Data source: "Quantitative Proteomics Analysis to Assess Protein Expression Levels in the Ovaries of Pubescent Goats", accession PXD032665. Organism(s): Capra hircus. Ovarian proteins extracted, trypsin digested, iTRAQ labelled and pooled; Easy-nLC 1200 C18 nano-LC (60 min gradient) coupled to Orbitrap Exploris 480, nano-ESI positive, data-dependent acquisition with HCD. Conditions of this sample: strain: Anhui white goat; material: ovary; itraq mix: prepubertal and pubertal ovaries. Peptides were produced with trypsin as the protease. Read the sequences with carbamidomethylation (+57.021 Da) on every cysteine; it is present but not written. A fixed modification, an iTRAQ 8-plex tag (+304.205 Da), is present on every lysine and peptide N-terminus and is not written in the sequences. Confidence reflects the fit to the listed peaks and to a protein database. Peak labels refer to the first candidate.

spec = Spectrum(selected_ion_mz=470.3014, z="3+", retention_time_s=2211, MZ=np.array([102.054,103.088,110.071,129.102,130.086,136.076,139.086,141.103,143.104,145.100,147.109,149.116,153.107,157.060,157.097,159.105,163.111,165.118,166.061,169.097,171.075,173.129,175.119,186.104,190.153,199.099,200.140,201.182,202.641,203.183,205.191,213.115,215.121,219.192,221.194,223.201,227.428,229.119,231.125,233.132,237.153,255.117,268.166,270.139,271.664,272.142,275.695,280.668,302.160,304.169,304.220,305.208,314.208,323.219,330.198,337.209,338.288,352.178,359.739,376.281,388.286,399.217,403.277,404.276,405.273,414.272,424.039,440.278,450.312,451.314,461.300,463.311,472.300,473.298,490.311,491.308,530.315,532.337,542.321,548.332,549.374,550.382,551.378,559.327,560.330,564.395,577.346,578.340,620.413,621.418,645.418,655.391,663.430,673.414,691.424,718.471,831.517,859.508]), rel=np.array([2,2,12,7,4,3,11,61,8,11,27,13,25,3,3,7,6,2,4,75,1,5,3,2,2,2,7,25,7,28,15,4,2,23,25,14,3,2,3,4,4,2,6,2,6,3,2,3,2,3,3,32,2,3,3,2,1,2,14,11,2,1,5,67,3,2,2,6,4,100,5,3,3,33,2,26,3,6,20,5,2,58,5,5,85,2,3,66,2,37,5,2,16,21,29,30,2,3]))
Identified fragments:
mz,ion
451.314,y1
550.382,y2
275.695,y2²⁺
621.418,y3
718.471,y4
359.739,y4²⁺
404.276,b1
491.308,b2
578.340,b3
691.424,b4
859.508,b6
473.298,b2-H2O
560.330,b3-H2O
673.414,b4-H2O
376.281,a1
463.311,a2
663.430,a4
831.517,a6
169.097,int(PA)
305.208,tag ion
Possible peptides:
* VSSLPAVK, very strong
Modified residues: only the fixed ones | Formula: C50[13C]14H113N15[15N]2O17 | Error: -6.2 ppm | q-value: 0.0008 | Measured neutral mass: 1407.882 Da | Residues the ladder does not order: none